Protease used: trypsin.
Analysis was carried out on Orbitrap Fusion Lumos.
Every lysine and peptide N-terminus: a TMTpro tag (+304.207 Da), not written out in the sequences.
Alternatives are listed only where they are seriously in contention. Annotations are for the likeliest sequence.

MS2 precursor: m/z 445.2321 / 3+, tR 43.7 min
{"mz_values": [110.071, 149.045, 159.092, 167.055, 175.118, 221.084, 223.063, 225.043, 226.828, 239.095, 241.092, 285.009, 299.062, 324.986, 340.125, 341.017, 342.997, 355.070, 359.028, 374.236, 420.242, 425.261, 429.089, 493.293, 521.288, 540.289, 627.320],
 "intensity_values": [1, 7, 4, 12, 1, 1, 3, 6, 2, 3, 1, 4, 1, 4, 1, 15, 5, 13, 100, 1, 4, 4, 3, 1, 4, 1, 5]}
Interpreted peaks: 175.118 y1 | 425.261 y3 | 540.289 y4 | 627.320 y5 | 420.242 b1 | 521.288 b2 | 493.293 a2 | 110.071 imm(H) | 159.092 imm(W)
Putative peptide: DTWSDHIR 90%
Mods: only the fixed ones
Chemical formula: C52[13C]7H89N15[15N]2O18
Calculated mass: 1332.6747 Da
Error: -0.2 ppm
Bonds covered: 6 of 7